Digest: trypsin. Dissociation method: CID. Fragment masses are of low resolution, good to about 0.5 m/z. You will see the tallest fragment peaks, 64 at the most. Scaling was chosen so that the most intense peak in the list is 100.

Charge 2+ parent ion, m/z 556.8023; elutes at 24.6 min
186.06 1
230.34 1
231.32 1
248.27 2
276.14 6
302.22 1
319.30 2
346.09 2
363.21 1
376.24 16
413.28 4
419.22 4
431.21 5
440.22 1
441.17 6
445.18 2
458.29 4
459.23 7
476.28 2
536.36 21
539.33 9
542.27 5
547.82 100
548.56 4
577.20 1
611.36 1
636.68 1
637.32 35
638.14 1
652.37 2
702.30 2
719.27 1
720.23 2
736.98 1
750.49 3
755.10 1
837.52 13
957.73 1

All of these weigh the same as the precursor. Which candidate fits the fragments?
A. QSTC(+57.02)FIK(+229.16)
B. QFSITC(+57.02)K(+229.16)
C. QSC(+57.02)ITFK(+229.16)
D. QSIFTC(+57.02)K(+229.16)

The answer is B, QFSITC(+57.02)K(+229.16). Matches among the b and y ions: 3 for A, 11 for B, 2 for C and 6 for D.

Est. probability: 98%
Assignments: 547.82 prec-H2O++, 637.32 y3, 536.36 y2, 376.24 y1, 837.52 y5, 459.23 b4-NH3, 276.14 b2, 419.22 y5++, 458.29 b4-H2O, 750.49 y4, 248.27 a2, 476.28 b4, 638.14 y3 isotope